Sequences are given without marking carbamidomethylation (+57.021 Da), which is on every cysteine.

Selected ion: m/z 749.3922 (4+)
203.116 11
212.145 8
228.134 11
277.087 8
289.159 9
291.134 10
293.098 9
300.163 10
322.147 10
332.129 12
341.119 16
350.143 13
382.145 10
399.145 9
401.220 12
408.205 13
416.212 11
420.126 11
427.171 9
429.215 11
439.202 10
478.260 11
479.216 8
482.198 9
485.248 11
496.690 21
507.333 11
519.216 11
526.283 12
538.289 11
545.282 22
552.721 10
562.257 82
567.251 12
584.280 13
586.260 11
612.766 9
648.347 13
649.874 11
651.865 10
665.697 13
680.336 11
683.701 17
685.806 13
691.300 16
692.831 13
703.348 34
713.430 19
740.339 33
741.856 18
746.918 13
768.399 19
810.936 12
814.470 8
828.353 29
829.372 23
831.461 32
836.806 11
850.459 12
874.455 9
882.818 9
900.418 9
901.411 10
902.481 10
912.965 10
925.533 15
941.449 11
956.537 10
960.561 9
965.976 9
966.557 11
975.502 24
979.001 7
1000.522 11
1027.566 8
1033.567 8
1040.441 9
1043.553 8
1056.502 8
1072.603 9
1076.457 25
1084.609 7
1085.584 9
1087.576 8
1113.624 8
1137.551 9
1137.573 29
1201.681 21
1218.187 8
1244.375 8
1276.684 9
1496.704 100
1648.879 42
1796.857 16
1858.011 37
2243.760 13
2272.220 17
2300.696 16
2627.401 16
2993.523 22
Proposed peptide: (+26.02)-EGHPIYPQLRPGYIPIPVLHEGSENR
How sure: long shot
Marked peaks: 562.257 is y5, 1858.011 is b16, 828.353 is y7, 1137.573 is y10, 2272.220 is y20, 2627.401 is y23-H2O, 691.300 is y6, 350.143 is b3, 332.129 is b3-H2O, 941.449 is y8, 322.147 is a3, 289.159 is y2, 1027.566 is b18++

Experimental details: Taxon: Mus musculus. Sample conditions: material: sperm from caudal epididymis; time: 8 weeks old; multiplexed genotypes: Tmem232 knockout and wild type. The protein sample was treated with trypsin for digestion. Instrument: timsTOF Pro. The peak lists were processed by MaxQuant, which moves fragments of known charge to their 1+ m/z.